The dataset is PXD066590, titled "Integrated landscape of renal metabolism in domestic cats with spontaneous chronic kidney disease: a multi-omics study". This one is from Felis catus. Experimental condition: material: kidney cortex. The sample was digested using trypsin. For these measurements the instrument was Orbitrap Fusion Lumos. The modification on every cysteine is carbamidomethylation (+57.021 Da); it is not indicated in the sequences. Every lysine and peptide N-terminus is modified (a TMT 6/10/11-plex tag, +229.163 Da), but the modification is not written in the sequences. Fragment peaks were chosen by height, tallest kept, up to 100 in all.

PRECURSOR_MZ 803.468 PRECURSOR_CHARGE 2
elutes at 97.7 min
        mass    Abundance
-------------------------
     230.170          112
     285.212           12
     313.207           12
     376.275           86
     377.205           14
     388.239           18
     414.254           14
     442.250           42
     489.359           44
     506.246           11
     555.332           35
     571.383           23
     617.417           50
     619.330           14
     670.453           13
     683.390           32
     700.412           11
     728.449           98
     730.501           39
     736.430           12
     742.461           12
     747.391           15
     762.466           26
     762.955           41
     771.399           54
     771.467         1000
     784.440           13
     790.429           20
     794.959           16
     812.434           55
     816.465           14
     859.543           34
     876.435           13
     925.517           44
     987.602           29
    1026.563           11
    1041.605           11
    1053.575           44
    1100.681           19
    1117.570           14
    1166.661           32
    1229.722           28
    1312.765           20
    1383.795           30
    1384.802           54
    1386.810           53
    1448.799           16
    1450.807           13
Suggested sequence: M[Oxidation]EIQEIQLK
Confidence: low, 50%
Other possibilities: M[Oxidation]ELQEIQLK (low, 50%)
Precursor neutral mass: 1604.921 Da
Fragment ions for the leading candidate: y(1) 376.275, y(2) 489.359, y(3) 617.417, y(4) 730.501, y(5) 859.543, y(6) 987.602, y(7) 1100.681, y(8) 1229.722, b(1) 377.205, b(2) 506.246, b(3) 619.330, b(4) 747.391, b(5) 876.435, b(7) 1117.570, b(2)-CH4SO 442.250, b(3)-CH4SO 555.332, b(4)-CH4SO 683.390, b(5)-CH4SO 812.434, b(6)-CH4SO 925.517, b(7)-CH4SO 1053.575, b(8)-CH4SO 1166.661, prec-CH4SO^2+ 771.467, prec-NH3^2+ 794.959, intact tag 230.170